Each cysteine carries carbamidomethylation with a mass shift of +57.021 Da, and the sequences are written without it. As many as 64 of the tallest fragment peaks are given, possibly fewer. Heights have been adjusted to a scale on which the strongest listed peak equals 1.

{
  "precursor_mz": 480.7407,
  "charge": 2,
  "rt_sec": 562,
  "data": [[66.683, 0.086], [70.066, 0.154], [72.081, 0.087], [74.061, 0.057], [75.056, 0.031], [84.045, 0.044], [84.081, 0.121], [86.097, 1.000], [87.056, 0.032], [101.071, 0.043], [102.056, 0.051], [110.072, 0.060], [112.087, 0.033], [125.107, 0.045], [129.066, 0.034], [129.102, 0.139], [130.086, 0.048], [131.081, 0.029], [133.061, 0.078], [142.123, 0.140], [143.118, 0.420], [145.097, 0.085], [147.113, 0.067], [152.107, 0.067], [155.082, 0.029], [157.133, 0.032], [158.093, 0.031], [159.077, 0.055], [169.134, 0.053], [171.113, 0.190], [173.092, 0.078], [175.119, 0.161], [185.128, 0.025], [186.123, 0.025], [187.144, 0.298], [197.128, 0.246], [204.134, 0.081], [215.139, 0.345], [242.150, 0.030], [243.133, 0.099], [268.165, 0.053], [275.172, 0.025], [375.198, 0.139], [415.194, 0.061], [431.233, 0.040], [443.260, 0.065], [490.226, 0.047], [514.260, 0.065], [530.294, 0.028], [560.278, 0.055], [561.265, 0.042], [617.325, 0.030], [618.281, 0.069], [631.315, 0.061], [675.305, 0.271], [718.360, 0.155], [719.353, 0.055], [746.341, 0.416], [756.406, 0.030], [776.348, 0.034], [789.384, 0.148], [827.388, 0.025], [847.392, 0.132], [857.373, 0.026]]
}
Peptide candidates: {"LTAGGADAER": "almost certain"}
Formula: C38H65N13O16
Monoisotopic mass: 959.4672 Da
Error: -0.4 ppm
Matched intensity: 55%
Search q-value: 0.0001
Taxon: Myxococcus xanthus
Residues the ladder does not order: A8-E9
Fragment annotation:
* 74.061 = imm(T)
* 84.045 = imm(E-H2O)
* 86.097 = imm(L/I)
* 101.071 = int. AG-CO
* 102.056 = imm(E)
* 112.087 = imm(R-NH3)
* 129.066 = int. AG
* 145.097 = int. TA-CO
* 155.082 = int. TA-H2O
* 158.093 = y1-NH3
* 173.092 = int. TA
* 175.119 = y1
* 187.144 = a2
* 197.128 = b2-H2O
* 215.139 = b2
* 268.165 = b3-H2O
* 375.198 = y3
* 415.194 = y9-H2O²⁺
* 490.226 = y4
* 561.265 = y5
* 618.281 = y6
* 675.305 = y7
* 746.341 = y8
* 847.392 = y9
Apparently also in the isolation window: GIASAEQQR (2+, m/z 480.25): b2 171.113, b3 242.150, y3 431.233, y4 560.278, y5 631.315, y7 789.384

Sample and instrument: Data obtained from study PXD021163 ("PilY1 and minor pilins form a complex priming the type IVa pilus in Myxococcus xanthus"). Sample species: Myxococcus xanthus DK 1622. Sample conditions: strain: DK1622 derivative. Proteins were digested with trypsin. The mass spectrometer was Q Exactive.